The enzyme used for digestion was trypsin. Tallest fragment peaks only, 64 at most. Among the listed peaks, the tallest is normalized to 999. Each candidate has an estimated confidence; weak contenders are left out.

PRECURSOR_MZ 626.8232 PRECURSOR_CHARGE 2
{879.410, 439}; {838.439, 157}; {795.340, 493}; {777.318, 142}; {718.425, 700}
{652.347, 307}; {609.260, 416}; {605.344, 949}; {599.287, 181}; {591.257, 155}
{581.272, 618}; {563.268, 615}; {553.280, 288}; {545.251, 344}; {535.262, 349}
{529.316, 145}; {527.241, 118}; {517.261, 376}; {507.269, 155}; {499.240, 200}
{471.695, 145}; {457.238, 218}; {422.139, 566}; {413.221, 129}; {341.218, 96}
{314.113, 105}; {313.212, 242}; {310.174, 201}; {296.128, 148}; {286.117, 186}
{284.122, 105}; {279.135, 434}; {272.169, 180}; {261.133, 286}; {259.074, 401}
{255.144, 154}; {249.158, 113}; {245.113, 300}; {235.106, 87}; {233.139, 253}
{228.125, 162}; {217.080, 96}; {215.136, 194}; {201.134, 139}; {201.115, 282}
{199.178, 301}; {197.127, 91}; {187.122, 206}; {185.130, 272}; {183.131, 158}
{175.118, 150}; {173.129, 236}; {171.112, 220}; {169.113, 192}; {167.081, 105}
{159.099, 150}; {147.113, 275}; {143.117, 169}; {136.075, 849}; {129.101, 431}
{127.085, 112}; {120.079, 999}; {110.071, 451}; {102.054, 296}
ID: [-17.0265]-QM[+15.9949]YLLGYLPR (prob. 99%)
Modifications: cyclisation to pyroglutamate on the N-terminus and oxidation on M2 | Formula: C59H89N13O15S | Theoretical neutral mass: 1251.6322 Da | Precursor mass error: -0.3 ppm | Backbone bonds with an ion: 6 of 9 | Neutral mass: 1251.632 Da | Order taken from the database: Q1-M2, G6-L8
Peak annotations:
{879.410, 439} "?"; {838.439, 157} "?"; {795.340, 493} "?"; {777.318, 142} "?"; {718.425, 700} "y6"
{652.347, 307} "?"; {609.260, 416} "?"; {605.344, 949} "y5"; {599.287, 181} "?"; {591.257, 155} "?"
{581.272, 618} "?"; {563.268, 615} "?"; {553.280, 288} "?"; {545.251, 344} "?"; {535.262, 349} "?"
{529.316, 145} "?"; {527.241, 118} "?"; {517.261, 376} "?"; {507.269, 155} "?"; {499.240, 200} "?"
{471.695, 145} "?"; {457.238, 218} "?"; {422.139, 566} "b3"; {413.221, 129} "?"; {341.218, 96} "?"
{314.113, 105} "?"; {313.212, 242} "?"; {310.174, 201} "?"; {296.128, 148} "?"; {286.117, 186} "?"
{284.122, 105} "?"; {279.135, 434} "?"; {272.169, 180} "y2"; {261.133, 286} "?"; {259.074, 401} "b2"
{255.144, 154} "y2-NH3"; {249.158, 113} "?"; {245.113, 300} "?"; {235.106, 87} "?"; {233.139, 253} "?"
{228.125, 162} "?"; {217.080, 96} "?"; {215.136, 194} "?"; {201.134, 139} "?"; {201.115, 282} "?"
{199.178, 301} "?"; {197.127, 91} "?"; {187.122, 206} "?"; {185.130, 272} "?"; {183.131, 158} "?"
{175.118, 150} "y1"; {173.129, 236} "?"; {171.112, 220} "?"; {169.113, 192} "?"; {167.081, 105} "?"
{159.099, 150} "?"; {147.113, 275} "?"; {143.117, 169} "?"; {136.075, 849} "imm(Y)"; {129.101, 431} "?"
{127.085, 112} "?"; {120.079, 999} "?"; {110.071, 451} "?"; {102.054, 296} "?"